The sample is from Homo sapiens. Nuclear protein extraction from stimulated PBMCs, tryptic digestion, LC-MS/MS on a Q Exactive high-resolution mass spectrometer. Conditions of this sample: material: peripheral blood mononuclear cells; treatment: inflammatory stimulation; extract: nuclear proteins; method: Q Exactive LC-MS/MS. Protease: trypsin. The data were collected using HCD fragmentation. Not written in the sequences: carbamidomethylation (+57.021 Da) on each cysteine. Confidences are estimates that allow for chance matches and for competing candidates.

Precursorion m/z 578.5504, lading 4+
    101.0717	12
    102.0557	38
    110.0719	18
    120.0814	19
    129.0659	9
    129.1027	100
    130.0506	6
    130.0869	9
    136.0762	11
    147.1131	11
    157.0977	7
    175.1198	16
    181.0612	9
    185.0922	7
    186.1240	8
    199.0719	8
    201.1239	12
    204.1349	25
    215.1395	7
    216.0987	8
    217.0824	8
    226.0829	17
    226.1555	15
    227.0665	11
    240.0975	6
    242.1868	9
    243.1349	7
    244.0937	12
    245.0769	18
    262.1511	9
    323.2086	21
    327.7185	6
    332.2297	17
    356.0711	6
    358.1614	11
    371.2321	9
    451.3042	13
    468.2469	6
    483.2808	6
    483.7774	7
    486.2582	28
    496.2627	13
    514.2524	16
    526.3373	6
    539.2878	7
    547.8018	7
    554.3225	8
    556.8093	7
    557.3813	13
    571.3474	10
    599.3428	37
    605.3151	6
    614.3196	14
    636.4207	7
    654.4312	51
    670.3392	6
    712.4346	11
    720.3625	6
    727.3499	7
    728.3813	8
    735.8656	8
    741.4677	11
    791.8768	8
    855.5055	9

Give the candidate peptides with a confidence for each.
- LKEDILENEDEQNSPPKKGK: 99%

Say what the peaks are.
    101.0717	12 [imm Q]
    102.0557	38 [imm E]
    110.0719	18 [unknown]
    120.0814	19 [unknown]
    129.0659	9 [unknown]
    129.1027	100 [y1-H2O+]
    130.0506	6 [unknown]
    130.0869	9 [y1-NH3+]
    136.0762	11 [unknown]
    147.1131	11 [y1+]
    157.0977	7 [unknown]
    175.1198	16 [unknown]
    181.0612	9 [unknown]
    185.0922	7 [unknown]
    186.1240	8 [y2-H2O+]
    199.0719	8 [unknown]
    201.1239	12 [unknown]
    204.1349	25 [y2+]
    215.1395	7 [unknown]
    216.0987	8 [unknown]
    217.0824	8 [unknown]
    226.0829	17 [unknown]
    226.1555	15 [unknown]
    227.0665	11 [unknown]
    240.0975	6 [unknown]
    242.1868	9 [b2+]
    243.1349	7 [unknown]
    244.0937	12 [unknown]
    245.0769	18 [unknown]
    262.1511	9 [unknown]
    323.2086	21 [internal PPK]
    327.7185	6 [y6++]
    332.2297	17 [y3+]
    356.0711	6 [unknown]
    358.1614	11 [internal EDI]
    371.2321	9 [b3+]
    451.3042	13 [internal PPKK]
    468.2469	6 [b4-H2O+]
    483.2808	6 [y9-H2O++]
    483.7774	7 [y9-NH3++]
    486.2582	28 [b4+]
    496.2627	13 [unknown]
    514.2524	16 [unknown]
    526.3373	6 [unknown]
    539.2878	7 [unknown]
    547.8018	7 [y10-H2O++]
    554.3225	8 [unknown]
    556.8093	7 [y10++]
    557.3813	13 [y5+]
    571.3474	10 [a5+]
    599.3428	37 [b5+]
    605.3151	6 [y11-H2O++]
    614.3196	14 [y11++]
    636.4207	7 [unknown]
    654.4312	51 [y6+]
    670.3392	6 [unknown]
    712.4346	11 [b6+]
    720.3625	6 [unknown]
    727.3499	7 [y13-NH3++]
    728.3813	8 [unknown]
    735.8656	8 [y13++]
    741.4677	11 [y7+]
    791.8768	8 [y14-NH3++]
    855.5055	9 [y8+]

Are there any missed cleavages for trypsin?
3: after K2, K17 and K18.